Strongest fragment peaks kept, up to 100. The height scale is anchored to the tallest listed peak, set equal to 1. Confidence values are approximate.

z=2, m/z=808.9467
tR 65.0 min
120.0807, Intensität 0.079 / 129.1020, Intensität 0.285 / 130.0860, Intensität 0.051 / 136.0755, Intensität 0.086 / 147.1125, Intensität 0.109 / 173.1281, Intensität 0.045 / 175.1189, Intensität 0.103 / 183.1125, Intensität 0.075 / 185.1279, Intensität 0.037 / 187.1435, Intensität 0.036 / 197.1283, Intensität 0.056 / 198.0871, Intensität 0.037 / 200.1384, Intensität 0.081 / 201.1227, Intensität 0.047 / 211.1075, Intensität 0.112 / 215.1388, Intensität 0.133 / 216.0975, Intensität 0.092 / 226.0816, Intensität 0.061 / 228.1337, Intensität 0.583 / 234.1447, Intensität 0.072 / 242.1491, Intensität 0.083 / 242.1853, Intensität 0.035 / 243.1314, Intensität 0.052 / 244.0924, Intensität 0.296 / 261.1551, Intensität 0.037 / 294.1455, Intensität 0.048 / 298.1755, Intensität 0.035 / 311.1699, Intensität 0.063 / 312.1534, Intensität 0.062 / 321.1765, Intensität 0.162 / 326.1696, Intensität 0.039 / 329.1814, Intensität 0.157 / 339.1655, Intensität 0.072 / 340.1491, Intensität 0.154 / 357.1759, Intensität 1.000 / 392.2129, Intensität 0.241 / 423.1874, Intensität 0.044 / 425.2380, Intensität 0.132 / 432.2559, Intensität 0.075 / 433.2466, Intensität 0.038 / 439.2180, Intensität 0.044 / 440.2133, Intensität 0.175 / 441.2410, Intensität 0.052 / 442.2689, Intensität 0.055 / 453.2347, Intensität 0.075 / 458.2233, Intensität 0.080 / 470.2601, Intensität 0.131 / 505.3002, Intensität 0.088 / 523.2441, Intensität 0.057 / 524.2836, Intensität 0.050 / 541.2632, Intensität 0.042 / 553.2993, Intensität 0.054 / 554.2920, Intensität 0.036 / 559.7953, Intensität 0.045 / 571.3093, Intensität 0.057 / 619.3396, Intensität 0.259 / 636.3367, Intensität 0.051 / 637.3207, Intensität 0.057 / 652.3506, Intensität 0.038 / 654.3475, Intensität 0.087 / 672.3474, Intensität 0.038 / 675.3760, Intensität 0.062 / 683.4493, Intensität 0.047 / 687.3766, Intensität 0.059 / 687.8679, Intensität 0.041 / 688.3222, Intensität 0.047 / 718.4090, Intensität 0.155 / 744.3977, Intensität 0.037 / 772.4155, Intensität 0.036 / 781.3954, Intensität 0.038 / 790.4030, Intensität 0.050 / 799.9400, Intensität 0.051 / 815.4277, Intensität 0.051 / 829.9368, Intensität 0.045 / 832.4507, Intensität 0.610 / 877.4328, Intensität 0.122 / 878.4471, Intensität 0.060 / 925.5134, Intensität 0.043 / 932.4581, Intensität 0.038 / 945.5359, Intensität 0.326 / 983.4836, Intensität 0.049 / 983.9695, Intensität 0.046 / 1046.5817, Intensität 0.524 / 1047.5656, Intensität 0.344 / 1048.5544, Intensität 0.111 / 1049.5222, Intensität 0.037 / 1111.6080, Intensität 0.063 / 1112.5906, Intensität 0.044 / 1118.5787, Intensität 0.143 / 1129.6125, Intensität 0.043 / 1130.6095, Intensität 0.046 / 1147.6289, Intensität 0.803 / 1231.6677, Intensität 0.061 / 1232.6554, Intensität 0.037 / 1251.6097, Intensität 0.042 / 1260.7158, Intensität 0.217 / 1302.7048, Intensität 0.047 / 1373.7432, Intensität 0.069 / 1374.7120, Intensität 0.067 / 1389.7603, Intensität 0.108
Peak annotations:
mz,ion
147.1125,y1+ +K
234.1447,y2+ +S
321.1765,y3+ +S
392.2129,y4+ +A
505.3002,y5+ +I
619.3396,y6+ +N
718.4090,y7+ +V
832.4507,y8+ +N
945.5359,y9+ +I
1046.5817,y10+ +T
1147.6289,y11+ +T
1260.7158,y12+ +L
1389.7603,y13+ +E
228.1337,b2+ +IN
357.1759,b3+ +E
470.2601,b4+ +L
571.3093,b5+ +T
1112.5906,b10+
129.1020,y1-H2O+
130.0860,y1-NH3+
815.4277,y8-NH3+
1129.6125,y11-H2O+
1130.6095,y11-NH3+
211.1075,b2-NH3+
339.1655,b3-H2O+
340.1491,b3-NH3+
453.2347,b4-NH3+
553.2993,b5-H2O+
654.3475,b6-H2O+
200.1384,a2+
329.1814,a3+
799.9400,precursor-H2O++
185.1279,internal-IA
187.1435,internal-LT-CO
197.1283,internal-LT-H2O
215.1388,internal-LT
226.0816,internal-NE-H2O
243.1314,internal-EL
244.0924,internal-NE
458.2233,internal-NELT
Call: INELTTINVNIASSK, probability 0.99
Modifications: none | Elemental formula: C69H121N19O25 | Theoretical neutral mass: 1615.8781 Da | Precursor mass error: +0.5 ppm | Cleavages seen: 13 of 14 | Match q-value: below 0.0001 | Protein match: Paramyosin (100114679, A0A7M7H8N9) | Residues: 642-656 | Taxon: Nasonia vitripennis | Measured neutral mass: 1615.879 Da | Order taken from the database: I1-N2
Probable second peptide in the scan: QSLQC[+57.0215]M[+15.9949]DGIAALAGISDKDVASR (3+), giving y1+ 175.1189, b2+ 216.0975, y4+ 432.2559, y6+ 675.3760, y7+ 790.4030, y8+ 877.4328, y11+ 1118.5787, y12+ 1231.6677, y13+ 1302.7048, y14+ 1373.7432

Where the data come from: The material is from Nasonia vitripennis. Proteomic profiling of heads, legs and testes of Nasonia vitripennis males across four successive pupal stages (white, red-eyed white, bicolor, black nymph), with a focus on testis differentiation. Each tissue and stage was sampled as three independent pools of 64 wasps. Cleaved with trypsin. Run on Q Exactive HF.